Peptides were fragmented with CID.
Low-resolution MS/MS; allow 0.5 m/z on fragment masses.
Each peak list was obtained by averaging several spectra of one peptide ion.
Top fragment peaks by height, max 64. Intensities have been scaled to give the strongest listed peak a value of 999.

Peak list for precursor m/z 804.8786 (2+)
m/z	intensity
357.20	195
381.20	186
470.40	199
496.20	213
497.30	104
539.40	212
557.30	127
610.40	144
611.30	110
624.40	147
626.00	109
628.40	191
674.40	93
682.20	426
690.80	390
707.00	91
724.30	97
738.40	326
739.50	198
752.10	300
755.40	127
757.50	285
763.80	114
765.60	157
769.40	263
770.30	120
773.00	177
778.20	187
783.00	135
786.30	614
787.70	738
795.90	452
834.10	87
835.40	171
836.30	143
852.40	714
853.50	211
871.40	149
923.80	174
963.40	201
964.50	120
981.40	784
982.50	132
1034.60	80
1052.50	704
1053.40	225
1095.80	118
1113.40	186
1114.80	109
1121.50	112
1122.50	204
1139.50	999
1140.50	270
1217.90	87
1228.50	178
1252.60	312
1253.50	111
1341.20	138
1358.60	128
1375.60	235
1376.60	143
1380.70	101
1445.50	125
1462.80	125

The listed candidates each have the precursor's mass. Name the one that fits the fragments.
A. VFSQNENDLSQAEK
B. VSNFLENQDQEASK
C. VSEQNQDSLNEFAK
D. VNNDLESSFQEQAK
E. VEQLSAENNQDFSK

It's E: VEQLSAENNQDFSK. Matches among the b and y ions: 3 for A, 4 for B, 3 for C, 3 for D and 22 for E.

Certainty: 0.99
Ions assigned: 357.20 [b3], 381.20 [y3], 470.40 [b4], 496.20 [y4], 539.40 [b5-H2O], 557.30 [b5], 610.40 [b6-H2O], 624.40 [y5], 628.40 [b6], 690.80 [y12++], 738.40 [y6], 739.50 [y6 13C], 755.40 [y13++], 757.50 [b7], 795.90 [parent-H2O++], 835.40 [y7-NH3], 852.40 [y7], 853.50 [y7 13C], 871.40 [b8], 963.40 [y8-H2O], 964.50 [y8-H2O 13C], 981.40 [y8], 982.50 [y8 13C], 1034.60 [y9-H2O], 1052.50 [y9], 1053.40 [y9 13C], 1113.40 [b10], 1121.50 [y10-H2O], 1122.50 [y10-NH3], 1139.50 [y10], 1140.50 [y10 13C], 1228.50 [b11], 1252.60 [y11], 1253.50 [y11 13C], 1358.60 [b12-NH3], 1375.60 [b12], 1376.60 [b12 13C], 1380.70 [y12], 1462.80 [b13]